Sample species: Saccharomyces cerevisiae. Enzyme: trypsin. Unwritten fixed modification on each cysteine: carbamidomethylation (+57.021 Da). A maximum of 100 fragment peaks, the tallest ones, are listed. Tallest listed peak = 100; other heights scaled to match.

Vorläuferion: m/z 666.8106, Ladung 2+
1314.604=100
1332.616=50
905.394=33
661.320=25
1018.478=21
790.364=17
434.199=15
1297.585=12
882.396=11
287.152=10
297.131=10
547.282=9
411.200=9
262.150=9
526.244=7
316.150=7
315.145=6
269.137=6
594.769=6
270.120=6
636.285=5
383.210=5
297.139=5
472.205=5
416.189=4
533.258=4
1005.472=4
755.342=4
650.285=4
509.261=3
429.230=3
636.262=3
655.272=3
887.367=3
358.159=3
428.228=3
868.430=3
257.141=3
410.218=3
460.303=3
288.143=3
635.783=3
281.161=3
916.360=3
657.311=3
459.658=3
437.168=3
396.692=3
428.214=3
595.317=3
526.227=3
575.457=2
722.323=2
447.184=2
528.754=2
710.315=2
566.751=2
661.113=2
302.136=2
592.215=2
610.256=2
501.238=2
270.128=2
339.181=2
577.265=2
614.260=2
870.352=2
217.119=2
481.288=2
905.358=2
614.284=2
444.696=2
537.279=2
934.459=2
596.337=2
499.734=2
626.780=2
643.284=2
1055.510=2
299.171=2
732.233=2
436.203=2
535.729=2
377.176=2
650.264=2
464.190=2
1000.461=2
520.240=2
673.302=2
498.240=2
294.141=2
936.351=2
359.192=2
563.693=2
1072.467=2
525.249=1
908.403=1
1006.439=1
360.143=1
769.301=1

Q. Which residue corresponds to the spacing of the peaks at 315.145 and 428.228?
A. They sit 113.083 apart, and that matches leucine or isoleucine (L/I) (residue mass 113.084).

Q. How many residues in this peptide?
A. 11 amino acid residues.

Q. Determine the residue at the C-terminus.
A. Arginine (R)

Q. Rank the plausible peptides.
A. QWIDENLGDSR
ID confidence: 99%

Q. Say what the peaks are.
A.
y2 +SR: 262.150
y3 +D: 377.176
y4 +G: 434.199
y5 +L: 547.282
y6 +N: 661.320
y7 +E: 790.364
y8 +D: 905.394
y9 +I: 1018.478
b2 +QW: 315.145
b3 +I: 428.228
y4-H2O: 416.189
y9-H2O: 1000.461
b2-H2O: 297.131
b3-H2O: 410.218
b3-NH3: 411.200
b4-H2O: 525.249
b4-NH3: 526.227
b5-NH3: 655.272
b7-NH3: 882.396
a2: 287.152
precursor: 1332.616
int(IDE): 358.159
int(IDEN): 472.205

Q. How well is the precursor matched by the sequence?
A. The computed m/z is 666.8126; the error is therefore -3.0 ppm.